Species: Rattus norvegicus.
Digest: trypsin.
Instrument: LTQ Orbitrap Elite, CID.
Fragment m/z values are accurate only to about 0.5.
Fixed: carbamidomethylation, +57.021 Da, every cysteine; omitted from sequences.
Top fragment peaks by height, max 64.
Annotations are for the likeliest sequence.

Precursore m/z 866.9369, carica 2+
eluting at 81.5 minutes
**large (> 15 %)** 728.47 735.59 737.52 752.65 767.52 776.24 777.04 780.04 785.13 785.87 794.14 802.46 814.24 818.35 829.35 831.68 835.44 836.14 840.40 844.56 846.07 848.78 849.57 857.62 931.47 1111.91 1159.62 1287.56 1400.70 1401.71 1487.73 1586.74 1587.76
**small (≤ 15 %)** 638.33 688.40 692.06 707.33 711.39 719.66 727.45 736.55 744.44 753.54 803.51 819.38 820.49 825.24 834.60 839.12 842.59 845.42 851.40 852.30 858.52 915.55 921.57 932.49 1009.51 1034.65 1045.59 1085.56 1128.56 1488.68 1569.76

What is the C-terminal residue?
That is glutamine (Q).

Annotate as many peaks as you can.
b12 1400.70, b14^2+ 794.14, b8 931.47, b12 isotope 1401.71, parent-H2O^2+ 857.62, b7 818.35, b14 1586.74, b14 isotope 1587.76, b13 1487.73, b11 1287.56, y7 802.46, b10 1159.62, b8 isotope 932.49, b9 1045.59, b7 isotope 819.38, y10 1085.56, b13 isotope 1488.68, y8 915.55, b14-NH3 1569.76, y7 isotope 803.51, y6 688.40

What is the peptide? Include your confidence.
1. FEHFSGLLNNQLSVQ, probability 0.99

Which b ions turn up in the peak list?
b7, b8, b9, b10, b11, b12, b13 and b14.